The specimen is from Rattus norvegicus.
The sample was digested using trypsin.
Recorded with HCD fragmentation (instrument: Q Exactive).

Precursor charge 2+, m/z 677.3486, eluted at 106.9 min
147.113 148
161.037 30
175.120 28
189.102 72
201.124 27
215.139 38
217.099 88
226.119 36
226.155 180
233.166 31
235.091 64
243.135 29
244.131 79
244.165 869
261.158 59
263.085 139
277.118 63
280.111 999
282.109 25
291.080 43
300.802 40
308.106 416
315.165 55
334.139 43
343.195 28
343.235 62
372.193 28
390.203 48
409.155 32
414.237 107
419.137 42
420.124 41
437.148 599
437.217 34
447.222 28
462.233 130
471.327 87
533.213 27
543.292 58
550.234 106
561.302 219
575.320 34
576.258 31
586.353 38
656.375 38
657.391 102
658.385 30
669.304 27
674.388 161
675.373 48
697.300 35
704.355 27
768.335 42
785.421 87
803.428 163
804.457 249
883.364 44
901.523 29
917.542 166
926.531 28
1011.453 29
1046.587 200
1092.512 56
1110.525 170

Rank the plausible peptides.
C[Carbamidomethyl]FELFADKVPK, secure

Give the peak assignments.
147.113 y1 +K, 244.165 y2 +P, 343.235 y3 +V, 471.327 y4 +K, 586.353 y5 +D, 657.391 y6 +A, 804.457 y7 +F, 917.542 y8 +L, 1046.587 y9 +E, 308.106 b2 +C[Carbamidomethyl]F, 437.148 b3 +E, 550.234 b4 +L, 697.300 b5 +F, 768.335 b6 +A, 883.364 b7 +D, 1011.453 b8 +K, 1110.525 b9 +V, 226.155 y2-H2O, 419.137 b3-H2O, 1092.512 b9-H2O, 280.111 a2, 409.155 a3, 669.304 a5, 215.139 internal EL-CO, 233.166 internal LF-CO, 243.135 internal EL, 244.131 internal DK, 261.158 internal LF, 277.118 internal FE, 315.165 internal ADK, 334.139 internal FAD, 343.195 internal DKV, 372.193 internal FEL-H2O, 390.203 internal FEL, 414.237 internal ADKV, 447.222 internal LFAD, 462.233 internal FADK

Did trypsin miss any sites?
The sequence shows 1: after K8.

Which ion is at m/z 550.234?
You are looking at b4 at m/z 550.234, which corresponds to the first 4 residues (CFEL), charge 1+.

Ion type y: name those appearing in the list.
y1, y2, y3, y4, y5, y6, y7, y8 and y9.

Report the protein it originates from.
Peptidyl-prolyl cis-trans isomerase A (Ppia, P10111), residues 21 to 31 (shared; other genes: 1).